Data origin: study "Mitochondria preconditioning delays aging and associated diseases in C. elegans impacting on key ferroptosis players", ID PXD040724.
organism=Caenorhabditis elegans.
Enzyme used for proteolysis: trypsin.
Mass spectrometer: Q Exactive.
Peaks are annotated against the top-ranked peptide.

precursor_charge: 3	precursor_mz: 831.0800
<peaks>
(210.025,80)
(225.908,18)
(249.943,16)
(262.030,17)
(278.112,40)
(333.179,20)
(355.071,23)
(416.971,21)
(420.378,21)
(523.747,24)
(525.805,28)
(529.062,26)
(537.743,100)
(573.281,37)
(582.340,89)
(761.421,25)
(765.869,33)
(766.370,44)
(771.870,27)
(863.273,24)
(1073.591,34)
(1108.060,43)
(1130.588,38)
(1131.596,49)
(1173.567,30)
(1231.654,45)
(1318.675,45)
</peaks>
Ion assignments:
333.179,y(3)
1073.591,y(11)
1130.588,y(12)
1231.654,y(13)
1318.675,y(14)
278.112,b(2)
537.743,b(9)++
1173.567,b(10)
1131.596,y(12) isotope
Best match: YNTEDKVSHVSTGGGASLELLEGK
Match probability: 90%
Mods: none
Chemical formula: C106H171N29O40
Theoretical neutral mass: 2490.2238 Da
Error: -2.3 ppm
Share of listed intensity explained: 40%
Bonds covered: 7 of 23
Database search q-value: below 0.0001
Protein match: Probable phosphoglycerate kinase (pgk-1, P91427)
Protein's organism: Caenorhabditis elegans
Residues the ladder does not order: Y1-N2, T3-H9, G14-L21, E22-K24